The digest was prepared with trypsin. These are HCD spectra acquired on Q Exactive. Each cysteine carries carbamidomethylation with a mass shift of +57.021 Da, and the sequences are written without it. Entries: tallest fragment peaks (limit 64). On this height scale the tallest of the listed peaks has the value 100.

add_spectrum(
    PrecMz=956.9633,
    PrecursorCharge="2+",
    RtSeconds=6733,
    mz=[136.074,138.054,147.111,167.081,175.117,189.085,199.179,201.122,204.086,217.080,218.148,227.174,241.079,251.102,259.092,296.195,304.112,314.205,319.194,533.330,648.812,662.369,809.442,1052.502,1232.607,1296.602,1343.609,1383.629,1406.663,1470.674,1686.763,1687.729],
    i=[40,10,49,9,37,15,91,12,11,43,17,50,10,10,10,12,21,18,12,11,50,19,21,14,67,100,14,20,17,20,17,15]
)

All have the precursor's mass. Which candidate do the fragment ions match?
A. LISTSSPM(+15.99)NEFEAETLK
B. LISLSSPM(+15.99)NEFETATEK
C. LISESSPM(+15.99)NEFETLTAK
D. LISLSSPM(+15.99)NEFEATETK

Result: C, LISESSPM(+15.99)NEFETLTAK. Number of matched b and y ions: 4 for A, 4 for B, 13 for C and 4 for D.

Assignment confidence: 0.99
Peak identities:
mz,ion
147.111,y1
189.085,SE-CO internal
199.179,a2
201.122,y2-NH3
217.080,SE internal
218.148,y2
227.174,b2
296.195,b3-H2O
304.112,SES internal
314.205,b3
319.194,y3
533.330,y5
648.812,y11²⁺
662.369,y6
809.442,y7
1052.502,y9
1232.607,y11-CH4SO
1296.602,y11
1383.629,y12
1406.663,y13-CH4SO
1470.674,y13
1686.763,y15